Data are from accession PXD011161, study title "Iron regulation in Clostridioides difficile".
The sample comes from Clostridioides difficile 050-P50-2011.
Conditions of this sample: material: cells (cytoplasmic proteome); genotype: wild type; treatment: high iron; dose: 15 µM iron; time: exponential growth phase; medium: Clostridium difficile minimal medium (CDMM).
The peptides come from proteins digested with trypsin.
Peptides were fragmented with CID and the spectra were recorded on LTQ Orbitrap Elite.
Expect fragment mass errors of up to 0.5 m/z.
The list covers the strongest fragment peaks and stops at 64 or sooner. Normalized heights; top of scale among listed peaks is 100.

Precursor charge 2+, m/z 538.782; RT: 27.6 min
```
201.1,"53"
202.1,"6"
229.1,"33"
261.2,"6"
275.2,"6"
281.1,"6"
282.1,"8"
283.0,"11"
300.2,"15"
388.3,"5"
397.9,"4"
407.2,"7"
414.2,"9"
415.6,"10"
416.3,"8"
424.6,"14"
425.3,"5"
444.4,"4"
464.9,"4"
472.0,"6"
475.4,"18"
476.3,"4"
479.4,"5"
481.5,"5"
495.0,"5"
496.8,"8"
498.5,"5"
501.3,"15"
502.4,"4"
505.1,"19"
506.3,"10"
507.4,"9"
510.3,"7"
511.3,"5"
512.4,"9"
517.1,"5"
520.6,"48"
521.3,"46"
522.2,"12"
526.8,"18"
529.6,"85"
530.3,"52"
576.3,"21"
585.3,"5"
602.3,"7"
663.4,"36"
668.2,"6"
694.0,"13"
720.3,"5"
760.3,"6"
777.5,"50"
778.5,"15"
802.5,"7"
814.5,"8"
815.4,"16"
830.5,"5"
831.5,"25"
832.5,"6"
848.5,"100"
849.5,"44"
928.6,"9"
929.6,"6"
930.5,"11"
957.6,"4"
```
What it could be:
- DIANSTSIQK (prob. 99%)
Modifications: none
Formula: C44H77N13O18
Monoisotopic mass: 1075.5510 Da
Matched intensity: 58%
Bonds covered: 8 of 9
Matched peaks:
| m/z | ion |
|---|---|
| 848.5 | y8+ |
| 529.6 | precursor-H2O++ |
| 201.1 | a2+ |
| 777.5 | y7+ |
| 849.5 | y8+ M+1 |
| 663.4 | y6+ |
| 229.1 | b2+ |
| 831.5 | y8-NH3+ |
| 576.3 | y5+ |
| 475.4 | y4+ |
| 300.2 | b3+ |
| 778.5 | y7+ M+1 |
| 501.3 | b5+ |
| 930.5 | b9+ |
| 414.2 | b4+ |
| 282.1 | b3-H2O+ |
| 602.3 | b6+ |
| 802.5 | b8+ |
| 275.2 | y2+ |
| 832.5 | y8-NH3+ M+1 |
| 760.3 | y7-NH3+ |
| 830.5 | y8-H2O+ |
| 585.3 | b6-NH3+ |
| 388.3 | y3+ |
| 502.4 | b5+ M+1 |
| 476.3 | y4+ M+1 |